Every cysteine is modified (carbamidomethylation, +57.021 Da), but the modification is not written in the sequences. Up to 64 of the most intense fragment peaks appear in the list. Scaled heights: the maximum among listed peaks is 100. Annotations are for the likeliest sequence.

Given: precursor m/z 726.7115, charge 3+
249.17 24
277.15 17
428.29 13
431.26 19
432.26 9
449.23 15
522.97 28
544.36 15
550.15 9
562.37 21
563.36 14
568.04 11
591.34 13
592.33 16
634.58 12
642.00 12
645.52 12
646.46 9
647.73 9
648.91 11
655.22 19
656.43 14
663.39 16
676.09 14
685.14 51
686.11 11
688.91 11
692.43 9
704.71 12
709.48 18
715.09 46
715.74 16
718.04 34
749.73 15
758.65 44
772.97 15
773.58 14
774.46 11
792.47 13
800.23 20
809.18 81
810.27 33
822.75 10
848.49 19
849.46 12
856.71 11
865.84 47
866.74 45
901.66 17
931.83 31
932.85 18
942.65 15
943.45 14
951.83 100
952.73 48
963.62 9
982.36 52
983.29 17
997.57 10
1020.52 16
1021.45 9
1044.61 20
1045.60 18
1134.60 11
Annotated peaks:
mz,ion
848.49,y7
1044.61,y9
522.97,y9++
591.34,y10++
647.73,y11++
704.71,y12++
772.97,y13++
865.84,y15++
931.83,y16++
982.36,y17++
655.22,y17+++
688.91,y18+++
997.57,b9
1134.60,b10
568.04,b10++
822.75,y14++ or b15-H2O++
849.46,y7 isotope
Possible identities:
* NTTMSVHLIHPVAMEEQLK 0.99
Chemical formula: C94H156N26O29S2; Precursor error: +7.1 ppm; Cleavages seen: 10 of 18; Protein: Elongation factor Tu (tuf, U1G9Y4); Species: Cutibacterium granulosum; Measured neutral mass: 2177.113 Da; Stretches of unproven order: S5-V6, P11-V12, A13-K19

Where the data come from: Sample species: Cutibacterium granulosum DSM 20700. Enzyme: trypsin. These are CID spectra acquired on Orbitrap Fusion Lumos. Low-resolution MS/MS; allow 0.5 m/z on fragment masses.